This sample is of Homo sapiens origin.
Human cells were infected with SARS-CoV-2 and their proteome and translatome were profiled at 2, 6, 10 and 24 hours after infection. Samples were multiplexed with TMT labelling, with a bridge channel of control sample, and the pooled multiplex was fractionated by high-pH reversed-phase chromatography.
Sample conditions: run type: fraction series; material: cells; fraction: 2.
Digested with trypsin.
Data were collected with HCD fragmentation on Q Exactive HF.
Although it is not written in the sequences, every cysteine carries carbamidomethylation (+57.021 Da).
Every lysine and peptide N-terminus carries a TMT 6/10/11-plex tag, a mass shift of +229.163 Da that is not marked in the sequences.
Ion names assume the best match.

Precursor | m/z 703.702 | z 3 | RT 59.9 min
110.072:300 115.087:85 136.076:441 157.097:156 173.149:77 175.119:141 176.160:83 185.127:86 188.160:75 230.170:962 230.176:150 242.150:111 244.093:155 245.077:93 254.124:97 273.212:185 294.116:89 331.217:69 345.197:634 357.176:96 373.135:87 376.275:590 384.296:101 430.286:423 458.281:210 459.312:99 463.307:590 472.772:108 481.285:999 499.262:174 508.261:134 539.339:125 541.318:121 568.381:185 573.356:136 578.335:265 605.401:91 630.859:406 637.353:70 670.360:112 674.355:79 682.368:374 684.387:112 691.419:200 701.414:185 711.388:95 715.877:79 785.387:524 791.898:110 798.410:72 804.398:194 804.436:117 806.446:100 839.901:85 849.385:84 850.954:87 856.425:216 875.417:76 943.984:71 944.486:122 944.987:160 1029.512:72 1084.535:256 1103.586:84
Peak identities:
376.275	y1
463.307	y2
578.335	y3
691.419	y4
481.285	y6 2+
630.859	y9 2+
345.197	b1
458.281	b2
849.385	b5
472.772	y6-NH3 2+
541.318	b3-CH4SO
670.360	b4-CH4SO
785.387	b5-CH4SO
856.425	b6-CH4SO
1084.535	b8-CH4SO
430.286	a2
682.368	prec-CH4SO 3+
499.262	internal IDNR
230.170	tag ion
Potential peptides:
#1 DIM[+15.9949]EDAIDNRLDSK, 99%
Mods: oxidation on M3
Explained intensity: 57%
Measured neutral mass: 2108.084 Da
Order not fixed by the main ion series: M3-D5, A6-D8, N9-R10